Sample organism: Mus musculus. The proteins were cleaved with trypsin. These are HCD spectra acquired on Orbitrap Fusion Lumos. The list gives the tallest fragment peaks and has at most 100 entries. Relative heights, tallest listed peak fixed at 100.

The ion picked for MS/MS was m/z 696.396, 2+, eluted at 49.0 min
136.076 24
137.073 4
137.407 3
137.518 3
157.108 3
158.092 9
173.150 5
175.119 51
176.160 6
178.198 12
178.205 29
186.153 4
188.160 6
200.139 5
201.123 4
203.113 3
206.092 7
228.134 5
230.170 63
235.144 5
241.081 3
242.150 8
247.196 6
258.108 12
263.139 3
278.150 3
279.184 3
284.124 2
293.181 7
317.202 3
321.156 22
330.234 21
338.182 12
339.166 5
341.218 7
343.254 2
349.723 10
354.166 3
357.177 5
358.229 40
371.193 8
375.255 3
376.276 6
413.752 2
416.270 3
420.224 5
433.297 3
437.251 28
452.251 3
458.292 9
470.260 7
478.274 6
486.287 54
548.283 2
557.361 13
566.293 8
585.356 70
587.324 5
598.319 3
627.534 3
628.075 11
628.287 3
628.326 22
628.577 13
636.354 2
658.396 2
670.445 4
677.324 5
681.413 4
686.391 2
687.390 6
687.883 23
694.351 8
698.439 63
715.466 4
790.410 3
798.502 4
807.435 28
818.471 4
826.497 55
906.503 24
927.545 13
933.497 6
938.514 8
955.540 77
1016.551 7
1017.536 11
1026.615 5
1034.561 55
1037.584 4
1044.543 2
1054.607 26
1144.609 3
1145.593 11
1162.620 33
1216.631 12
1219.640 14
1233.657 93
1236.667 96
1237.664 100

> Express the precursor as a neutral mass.
The m/z less the proton mass (1.00728), all multiplied by 2, is 1390.777 Da.

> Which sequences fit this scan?
(+229.16)-QQVLQEVYR
Confidence: 99%

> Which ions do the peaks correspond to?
{"Imm-Y": 136.08, "y1-H2O": 157.11, "y1-NH3": 158.09, "y1": 175.12, "QV-CO internal": 200.14, "QV internal": 228.13, "cleaved tag": 230.17, "VY-CO internal": 235.14, "LQ internal": 242.15, "QE internal": 258.11, "VY internal": 263.14, "y2-NH3": 321.16, "a1": 330.23, "y2": 338.18, "y5-NH3(2+)": 339.17, "QVL internal": 341.22, "QEV internal": 357.18, "b1": 358.23, "LQE internal": 371.19, "y3-NH3": 420.22, "y3": 437.25, "a2": 458.29, "VLQE internal": 470.26, "b2": 486.29, "y4-H2O": 548.28, "a3": 557.36, "y4": 566.29, "b3": 585.36, "a4": 670.45, "y5-NH3": 677.32, "b4-NH3": 681.41, "prec-H2O(2+)": 687.39, "prec-NH3(2+)": 687.88, "y5": 694.35, "b4": 698.44, "y6-NH3": 790.41, "a5": 798.50, "y6": 807.44, "b5": 826.50, "y7": 906.50, "a6": 927.55, "b6-NH3": 938.51, "b6": 955.54, "y8-H2O": 1016.55, "y8-NH3": 1017.54, "a7": 1026.62, "y8": 1034.56, "b7-NH3": 1037.58, "b7": 1054.61}

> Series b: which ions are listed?
b1, b2, b3, b4, b5, b6 and b7.

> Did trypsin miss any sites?
No missed sites.

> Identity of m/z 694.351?
m/z 694.351 is identified as y5, representing the last 5 residues (QEVYR), charge 1+.

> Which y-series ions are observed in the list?
y1, y2, y3, y4, y5, y6, y7 and y8.